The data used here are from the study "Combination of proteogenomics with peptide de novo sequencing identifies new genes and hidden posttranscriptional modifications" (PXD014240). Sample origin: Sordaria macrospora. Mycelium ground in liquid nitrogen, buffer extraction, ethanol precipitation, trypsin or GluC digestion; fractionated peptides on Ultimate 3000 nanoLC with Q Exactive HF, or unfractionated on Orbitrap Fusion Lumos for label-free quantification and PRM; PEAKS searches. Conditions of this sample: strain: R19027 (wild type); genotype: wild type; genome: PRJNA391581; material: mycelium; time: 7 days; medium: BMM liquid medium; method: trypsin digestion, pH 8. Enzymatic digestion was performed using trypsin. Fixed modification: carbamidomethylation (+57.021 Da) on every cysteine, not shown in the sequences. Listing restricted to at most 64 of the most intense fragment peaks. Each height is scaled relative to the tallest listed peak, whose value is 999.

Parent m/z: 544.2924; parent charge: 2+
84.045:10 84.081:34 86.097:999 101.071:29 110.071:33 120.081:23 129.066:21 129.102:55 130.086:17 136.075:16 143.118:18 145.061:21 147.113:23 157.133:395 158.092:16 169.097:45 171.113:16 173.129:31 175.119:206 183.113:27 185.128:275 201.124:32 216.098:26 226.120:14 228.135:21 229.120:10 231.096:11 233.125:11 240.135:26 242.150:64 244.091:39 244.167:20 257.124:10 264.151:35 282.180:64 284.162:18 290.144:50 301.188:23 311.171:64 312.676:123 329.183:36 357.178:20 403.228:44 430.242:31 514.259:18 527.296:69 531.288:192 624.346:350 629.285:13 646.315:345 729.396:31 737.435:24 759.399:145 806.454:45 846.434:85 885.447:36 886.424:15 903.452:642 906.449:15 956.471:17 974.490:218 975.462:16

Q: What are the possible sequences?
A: LAGSIDQIDR (near certain)

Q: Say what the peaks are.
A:
86.097,L/I immonium
903.452,y8
157.133,a2
646.315,y5
185.128,b2
974.490,y9
175.119,y1
531.288,y4
759.399,y6
846.434,y7
311.171,b4-H2O
242.150,b3
290.144,y2
403.228,y3
244.091,int. DQ
329.183,b4
885.447,y8-H2O
201.124,int. SI
173.129,int. SI-CO
101.071,Q immonium
183.113,int. SI-H2O
216.098,int. AGS
301.188,a4
129.066,int. AG
145.061,int. GS
357.178,int. IDQ
514.259,y4-NH3
956.471,y9-H2O
158.092,y1-NH3
886.424,y8-NH3
629.285,y5-NH3
229.120,int. ID
84.045,Q-NH3 immonium

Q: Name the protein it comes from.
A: COP9 signalosome complex subunit 4 (SMACR_00307, A0A8S9A4J9), residues 364 to 373.

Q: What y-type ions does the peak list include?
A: y1, y2, y3, y4, y5, y6, y7, y8 and y9.